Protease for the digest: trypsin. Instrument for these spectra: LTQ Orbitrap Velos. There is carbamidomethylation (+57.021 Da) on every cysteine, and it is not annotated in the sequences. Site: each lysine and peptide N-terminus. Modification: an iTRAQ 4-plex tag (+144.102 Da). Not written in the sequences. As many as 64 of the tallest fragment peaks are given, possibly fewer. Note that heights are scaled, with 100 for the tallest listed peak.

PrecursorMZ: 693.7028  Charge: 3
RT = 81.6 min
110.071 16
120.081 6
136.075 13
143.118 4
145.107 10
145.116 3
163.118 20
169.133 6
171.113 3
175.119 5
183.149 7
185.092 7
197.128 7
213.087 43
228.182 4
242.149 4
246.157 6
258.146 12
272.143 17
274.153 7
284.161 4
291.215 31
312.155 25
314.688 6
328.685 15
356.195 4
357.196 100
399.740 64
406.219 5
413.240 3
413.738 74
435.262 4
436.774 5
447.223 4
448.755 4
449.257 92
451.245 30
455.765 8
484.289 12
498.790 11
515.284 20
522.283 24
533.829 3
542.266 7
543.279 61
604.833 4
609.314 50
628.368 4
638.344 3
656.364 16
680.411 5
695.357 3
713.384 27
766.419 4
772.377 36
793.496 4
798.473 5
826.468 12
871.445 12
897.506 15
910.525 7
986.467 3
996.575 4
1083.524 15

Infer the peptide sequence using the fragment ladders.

A neutral mass of 2078.087 Da follows from the precursor at m/z 693.7028 with charge 3+.

y ions in order from the C-terminus, measured from water plus a proton (19.018):
y1 291.215: +272.197 = K(+144.10)
y2 451.245: +160.030 = C(+57.02)
y3 522.283: +71.038 = A
y4 609.314: +87.031 = S
y5 772.377: +163.063 = Y
y6 871.445: +99.068 = V
y7 986.467: +115.022 = D
y8 1083.524: +97.057 = P
Gap between the last y ion and the whole peptide (MH+): 995.57 = a gap (residues unknown)

The b series is read from the N-terminus and starts from a proton (1.007):
b? 406.219: +405.212 = tentatively F + N, after taking off the terminal +144.10, order unknown
b? 543.279: +137.060 = H
b? 656.364: +113.085 = L/I
b? 713.384: +57.020 = G
b? 826.468: +113.084 = L/I
b? 897.506: +71.038 = A
b? 996.575: +99.069 = V

These singly charged ions give only part of the sequence: [405.212]HLGLAVPDVYSACK. L is written for L/I.

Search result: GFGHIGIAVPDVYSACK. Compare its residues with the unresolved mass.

405.212 Da is (itraq4)-GFG, whose residues add up to 405.213.
Whole peptide: calculated 2078.086 Da, measured 2078.087.

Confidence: 0.99
Interpreted peaks:
110.071,imm H
120.081,imm F
136.075,imm Y
143.118,int(IG-CO)
169.133,int(VP-CO)
171.113,int(IG)
185.092,int(PD-CO)
197.128,int(VP)
213.087,int(PD)
242.149,int(GIA)
272.143,b4²⁺
291.215,y1
312.155,int(VPD)
328.685,b5²⁺
357.196,b6²⁺
406.219,b3
413.738,b7²⁺
449.257,b8²⁺
451.245,y2
498.790,b9²⁺
515.284,a4
522.283,y3
542.266,y8²⁺
543.279,b4
604.833,b11²⁺
609.314,y4
628.368,a5
656.364,b5
713.384,b6
772.377,y5
798.473,a7
826.468,b7
871.445,y6
897.506,b8
986.467,y7
996.575,b9
1083.524,y8